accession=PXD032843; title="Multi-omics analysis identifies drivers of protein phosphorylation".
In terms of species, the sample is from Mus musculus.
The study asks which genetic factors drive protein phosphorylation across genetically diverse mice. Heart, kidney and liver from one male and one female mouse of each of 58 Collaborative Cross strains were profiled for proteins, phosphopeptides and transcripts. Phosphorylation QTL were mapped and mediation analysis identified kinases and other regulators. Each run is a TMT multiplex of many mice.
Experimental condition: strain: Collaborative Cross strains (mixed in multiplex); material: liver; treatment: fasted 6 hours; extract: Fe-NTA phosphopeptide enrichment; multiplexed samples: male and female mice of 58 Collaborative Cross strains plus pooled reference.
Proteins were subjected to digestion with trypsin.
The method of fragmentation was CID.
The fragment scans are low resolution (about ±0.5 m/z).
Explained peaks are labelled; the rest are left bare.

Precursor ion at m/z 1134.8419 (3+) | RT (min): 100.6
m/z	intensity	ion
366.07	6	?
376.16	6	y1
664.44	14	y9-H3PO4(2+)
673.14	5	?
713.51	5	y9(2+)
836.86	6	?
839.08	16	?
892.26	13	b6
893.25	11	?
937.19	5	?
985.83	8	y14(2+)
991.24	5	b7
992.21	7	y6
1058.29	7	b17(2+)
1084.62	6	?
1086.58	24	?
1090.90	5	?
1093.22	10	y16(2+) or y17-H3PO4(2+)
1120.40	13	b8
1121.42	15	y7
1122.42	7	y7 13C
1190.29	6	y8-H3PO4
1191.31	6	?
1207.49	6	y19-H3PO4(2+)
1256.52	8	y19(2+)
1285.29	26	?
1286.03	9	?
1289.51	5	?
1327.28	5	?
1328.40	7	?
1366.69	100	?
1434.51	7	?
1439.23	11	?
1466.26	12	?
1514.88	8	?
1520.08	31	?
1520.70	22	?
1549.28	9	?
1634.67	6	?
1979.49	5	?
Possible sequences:
* (+229.16)-EFITGDVEPTDAESAWHS(+79.97)ENEEEDK(+229.16) [80%]
* (+229.16)-EFITGDVEPTDAES(+79.97)AWHSENEEEDK(+229.16) [15%]
Positional isomers that this scan does not fully resolve.
Taxon: Mus musculus